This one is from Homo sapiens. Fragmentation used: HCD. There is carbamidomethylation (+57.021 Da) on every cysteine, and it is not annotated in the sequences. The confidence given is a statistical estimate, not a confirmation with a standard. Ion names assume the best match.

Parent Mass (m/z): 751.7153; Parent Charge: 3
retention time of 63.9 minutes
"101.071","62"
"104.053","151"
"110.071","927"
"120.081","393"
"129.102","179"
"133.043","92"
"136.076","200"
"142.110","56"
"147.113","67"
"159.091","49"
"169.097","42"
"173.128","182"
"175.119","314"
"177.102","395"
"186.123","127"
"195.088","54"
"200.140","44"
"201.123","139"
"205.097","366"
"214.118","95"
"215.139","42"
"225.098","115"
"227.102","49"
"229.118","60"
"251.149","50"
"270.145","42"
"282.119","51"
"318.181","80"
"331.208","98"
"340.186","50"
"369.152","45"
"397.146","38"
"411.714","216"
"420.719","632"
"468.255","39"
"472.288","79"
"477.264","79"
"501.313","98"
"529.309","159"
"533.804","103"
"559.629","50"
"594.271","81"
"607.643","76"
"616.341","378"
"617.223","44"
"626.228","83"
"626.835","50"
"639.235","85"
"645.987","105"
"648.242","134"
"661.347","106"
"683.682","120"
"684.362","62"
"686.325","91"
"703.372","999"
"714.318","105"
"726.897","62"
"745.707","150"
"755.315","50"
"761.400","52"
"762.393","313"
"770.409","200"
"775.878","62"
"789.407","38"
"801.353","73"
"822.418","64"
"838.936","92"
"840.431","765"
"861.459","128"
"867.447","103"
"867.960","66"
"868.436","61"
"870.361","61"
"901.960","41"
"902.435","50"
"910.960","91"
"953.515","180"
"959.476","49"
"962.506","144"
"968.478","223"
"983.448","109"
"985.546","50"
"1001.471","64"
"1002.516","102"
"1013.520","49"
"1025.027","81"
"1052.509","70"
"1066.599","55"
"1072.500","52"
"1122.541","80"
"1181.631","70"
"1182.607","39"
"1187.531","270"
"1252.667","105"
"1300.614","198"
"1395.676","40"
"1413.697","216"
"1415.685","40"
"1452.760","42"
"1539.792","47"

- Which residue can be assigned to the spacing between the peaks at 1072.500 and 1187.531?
  The difference is 115.031, which corresponds to aspartate (D), residue mass 115.027.

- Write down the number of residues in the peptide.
  A total of 22 residues.

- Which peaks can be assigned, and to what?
  175.119 y1
472.288 y4
529.309 y5
616.341 y6
703.372 y7
840.431 y8
420.719 y8^2
953.515 y9
477.264 y9^2
1066.599 y10
533.804 y10^2
1181.631 y11
1252.667 y12
626.835 y12^2
726.897 y14^2
770.409 y15^2
838.936 y16^2
867.447 y17^2
910.960 y18^2
968.478 y19^2
645.987 y19^3
1025.027 y20^2
683.682 y20^3
205.097 b2
318.181 b3
714.318 b7
801.353 b8
1001.471 b10
1072.500 b11
1187.531 b12
594.271 b12^2
1300.614 b13
1413.697 b14
775.878 b15^2
822.418 y8-18
411.714 y8-18^2
468.255 y9-18^2
761.400 y15-18^2
901.960 y18-18^2
959.476 y19-18^2
983.448 b10-18
1395.676 b14-18
177.102 a2
686.325 a7
745.707 precursor-18^3
173.128 internal TV-28
195.088 internal GH
201.123 internal TV
225.098 internal HS
229.118 internal LD
251.149 internal LH
282.119 internal SGH
369.152 internal SGHS
397.146 internal DSGH
110.071 Imm-H
120.081 Imm-F

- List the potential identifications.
  GFLDSGHSTVADLLHSSGPSLR (0.99)